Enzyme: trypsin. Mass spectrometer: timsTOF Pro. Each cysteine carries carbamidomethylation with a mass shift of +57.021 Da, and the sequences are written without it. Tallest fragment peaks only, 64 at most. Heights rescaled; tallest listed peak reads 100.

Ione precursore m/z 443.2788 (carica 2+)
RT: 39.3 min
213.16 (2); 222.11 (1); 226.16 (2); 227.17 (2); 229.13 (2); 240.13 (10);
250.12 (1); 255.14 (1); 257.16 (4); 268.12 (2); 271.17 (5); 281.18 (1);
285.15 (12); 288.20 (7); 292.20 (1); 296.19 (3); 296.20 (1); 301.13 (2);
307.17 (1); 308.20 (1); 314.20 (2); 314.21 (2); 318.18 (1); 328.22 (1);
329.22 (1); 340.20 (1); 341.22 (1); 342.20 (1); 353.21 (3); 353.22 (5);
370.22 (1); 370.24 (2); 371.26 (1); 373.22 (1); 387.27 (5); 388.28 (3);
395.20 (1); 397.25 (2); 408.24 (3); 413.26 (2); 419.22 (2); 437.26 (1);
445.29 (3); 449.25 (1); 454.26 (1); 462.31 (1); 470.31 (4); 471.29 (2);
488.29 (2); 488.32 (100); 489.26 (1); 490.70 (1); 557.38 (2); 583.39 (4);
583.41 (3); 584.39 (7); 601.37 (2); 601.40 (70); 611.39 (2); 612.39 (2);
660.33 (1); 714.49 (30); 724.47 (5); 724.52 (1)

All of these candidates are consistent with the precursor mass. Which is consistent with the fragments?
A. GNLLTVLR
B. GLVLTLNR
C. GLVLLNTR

Option A, GNLLTVLR. Matched fragment ions of the b and y series: 6 for A, 0 for B and 0 for C.

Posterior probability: 0.99
Labelled peaks:
488.32  y4
601.40  y5
714.49  y6
285.15  b3
288.20  y2
387.27  y3
271.17  y2-17
583.39  y5-18
257.16  a3
470.31  y4-18
370.24  y3-17
213.16  internal VL
471.29  y4-17
227.17  internal LL
314.21  internal LTV
341.22  internal NLL
292.20  y5-18^2
328.22  internal LLT